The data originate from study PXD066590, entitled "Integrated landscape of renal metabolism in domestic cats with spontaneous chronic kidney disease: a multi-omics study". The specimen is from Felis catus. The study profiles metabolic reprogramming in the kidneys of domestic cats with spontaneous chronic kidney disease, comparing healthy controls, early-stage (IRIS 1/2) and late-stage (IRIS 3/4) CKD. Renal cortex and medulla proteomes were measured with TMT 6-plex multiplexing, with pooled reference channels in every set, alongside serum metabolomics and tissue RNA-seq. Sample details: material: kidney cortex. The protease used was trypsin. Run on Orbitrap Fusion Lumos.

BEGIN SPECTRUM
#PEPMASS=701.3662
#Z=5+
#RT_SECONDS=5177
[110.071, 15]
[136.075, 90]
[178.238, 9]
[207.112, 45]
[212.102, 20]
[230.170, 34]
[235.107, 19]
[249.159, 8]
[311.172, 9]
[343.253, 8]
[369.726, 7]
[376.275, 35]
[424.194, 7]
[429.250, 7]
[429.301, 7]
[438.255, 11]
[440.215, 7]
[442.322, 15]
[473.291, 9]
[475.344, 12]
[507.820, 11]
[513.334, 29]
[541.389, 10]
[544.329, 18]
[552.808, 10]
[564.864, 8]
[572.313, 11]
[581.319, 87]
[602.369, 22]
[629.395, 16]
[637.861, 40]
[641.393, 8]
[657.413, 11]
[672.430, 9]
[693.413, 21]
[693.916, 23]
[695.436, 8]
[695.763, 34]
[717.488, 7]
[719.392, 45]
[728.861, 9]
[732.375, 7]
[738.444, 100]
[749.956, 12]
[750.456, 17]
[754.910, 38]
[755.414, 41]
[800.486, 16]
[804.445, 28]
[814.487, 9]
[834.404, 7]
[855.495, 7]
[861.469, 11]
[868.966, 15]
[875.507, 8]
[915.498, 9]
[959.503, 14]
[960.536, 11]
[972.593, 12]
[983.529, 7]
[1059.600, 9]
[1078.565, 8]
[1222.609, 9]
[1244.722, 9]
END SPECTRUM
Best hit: AYGSYEELAK(tmt)DPNVEVAYIGTQHPQHK(tmt)
Estimated confidence: 0.99
Competing matches: n/a
Calculated monoisotopic mass: 3501.7934 Da
Precursor error: +0.3 ppm
Share of listed intensity explained: 68%
Bonds covered: 15 of 26
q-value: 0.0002
Source protein: Trans-1,2-dihydrobenzene-1,2-diol dehydrogenase (BAX, A0ABI7Y9R1)
Protein positions: 54-80
Matched peaks: 376.28 (y1+) | 513.33 (y2+) | 641.39 (y3+) | 738.44 (y4+) | 369.73 (y4++) | 875.51 (y5+) | 438.26 (y5++) | 552.81 (y7++) | 581.32 (y8++) | 637.86 (y9++) | 719.39 (y10++) | 754.91 (y11++) | 804.45 (y12++) | 868.97 (y13++) | 235.11 (b2+) | 728.86 (b11++) | 834.40 (b13++) | 572.31 (y8-H2O++) | 207.11 (a2+) | 212.10 (PN internal) | 311.17 (PNV internal) | 424.19 (GTQH internal) | 429.30 (AK(tmt) internal) | 440.22 (PNVE internal) | 473.29 (K(tmt)D internal) | 544.33 (AK(tmt)D internal) | 657.41 (LAK(tmt)D internal) | 110.07 (imm(H)) | 136.08 (imm(Y)) | 230.17 (tag ion) | 755.41 (y11++ M+1)